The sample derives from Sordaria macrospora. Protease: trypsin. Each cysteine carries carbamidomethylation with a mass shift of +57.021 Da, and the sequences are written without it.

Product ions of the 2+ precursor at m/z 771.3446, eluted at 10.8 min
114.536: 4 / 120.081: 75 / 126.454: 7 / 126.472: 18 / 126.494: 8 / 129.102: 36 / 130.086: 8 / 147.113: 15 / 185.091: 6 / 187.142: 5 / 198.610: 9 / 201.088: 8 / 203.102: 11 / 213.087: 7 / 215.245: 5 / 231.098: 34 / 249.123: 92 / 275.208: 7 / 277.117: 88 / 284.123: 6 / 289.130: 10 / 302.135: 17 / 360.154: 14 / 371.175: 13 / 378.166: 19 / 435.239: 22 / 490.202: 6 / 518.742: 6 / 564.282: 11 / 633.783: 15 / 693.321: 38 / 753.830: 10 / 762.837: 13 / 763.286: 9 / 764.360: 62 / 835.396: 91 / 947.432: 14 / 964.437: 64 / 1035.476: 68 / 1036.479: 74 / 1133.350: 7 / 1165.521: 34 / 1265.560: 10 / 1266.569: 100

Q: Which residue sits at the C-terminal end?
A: Lysine (K).

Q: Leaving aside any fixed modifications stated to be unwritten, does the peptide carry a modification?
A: No modification to report.

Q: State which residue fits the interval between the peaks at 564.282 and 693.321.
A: Between the peaks lies a gap of 129.039, matching glutamate (E), for which the residue mass is 129.043.

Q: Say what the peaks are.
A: 120.081 -> imm. F, 129.102 -> y1-H2O, 130.086 -> y1-NH3, 147.113 -> y1, 201.088 -> internal-EA, 203.102 -> internal-ET-CO, 213.087 -> internal-ET-H2O, 231.098 -> internal-ET, 249.123 -> a2, 275.208 -> y2, 277.117 -> b2, 284.123 -> internal-TEA-H2O, 302.135 -> internal-TEA, 360.154 -> b3-H2O, 378.166 -> b3, 435.239 -> y3, 564.282 -> y4, 693.321 -> y5, 762.837 -> precursor-NH3^2, 764.360 -> y6, 835.396 -> y7, 964.437 -> y8, 1035.476 -> y9, 1036.479 -> y9 isotope, 1265.560 -> y11

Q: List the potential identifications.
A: FETEAEAAEECKK 99%

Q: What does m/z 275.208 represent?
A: Ion: y2. m/z: 275.208. Corresponds to the last 2 residues (KK), charge 1+.

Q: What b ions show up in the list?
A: b2 and b3.

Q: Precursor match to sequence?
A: Referenced to the computed m/z of 771.3430, the error is +2.0 ppm.

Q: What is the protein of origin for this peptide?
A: Obg-like ATPase 1 (SMACR_04940, A0A8S8ZFH1), residues 482 to 494.